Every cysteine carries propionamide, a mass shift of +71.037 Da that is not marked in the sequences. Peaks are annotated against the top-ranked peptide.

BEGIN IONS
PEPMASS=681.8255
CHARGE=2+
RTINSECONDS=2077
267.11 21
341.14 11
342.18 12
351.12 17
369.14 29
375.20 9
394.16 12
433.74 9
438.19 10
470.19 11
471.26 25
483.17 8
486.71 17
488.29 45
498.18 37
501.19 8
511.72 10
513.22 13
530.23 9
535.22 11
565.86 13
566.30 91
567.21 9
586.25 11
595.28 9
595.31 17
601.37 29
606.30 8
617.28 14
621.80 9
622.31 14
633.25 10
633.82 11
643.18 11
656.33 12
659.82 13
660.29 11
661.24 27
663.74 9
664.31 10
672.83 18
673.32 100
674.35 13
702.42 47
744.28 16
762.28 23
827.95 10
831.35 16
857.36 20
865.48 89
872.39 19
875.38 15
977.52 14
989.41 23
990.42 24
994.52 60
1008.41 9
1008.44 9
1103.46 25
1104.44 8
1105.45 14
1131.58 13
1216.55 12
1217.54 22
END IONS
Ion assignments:
488.29  y4
601.37  y5
702.42  y6
865.48  y7
994.52  y8
1131.58  y9
566.30  y9^2+
369.14  b3
498.18  b4
661.24  b5
875.38  b7
438.19  b7^2+
1103.46  b9
1216.55  b10
471.26  y4-NH3
744.28  b6-H2O
857.36  b7-H2O
341.14  a3
633.25  a5
672.83  parent-H2O^2+
673.32  parent-NH3^2+
267.11  internal-HE
342.18  internal-INN
394.16  internal-EYT
What it could be: {"CGHEYTINNLK": "99%"}
Calculated mass: 1361.6398 Da
Error: -2.4 ppm
Share of listed intensity explained: 60%
Bonds covered: 8 of 10
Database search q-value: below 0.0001
Observed mass: 1361.636 Da
Specificity: one end was not made by the enzyme

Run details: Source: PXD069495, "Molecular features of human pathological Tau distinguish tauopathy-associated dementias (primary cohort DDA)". Species: Homo sapiens. Conditions of this sample: material: cerebral cortex; clinical group: chronic traumatic encephalopathy; extract: sarkosyl-insoluble fraction. Digestion: trypsin. Recorded on timsTOF Pro.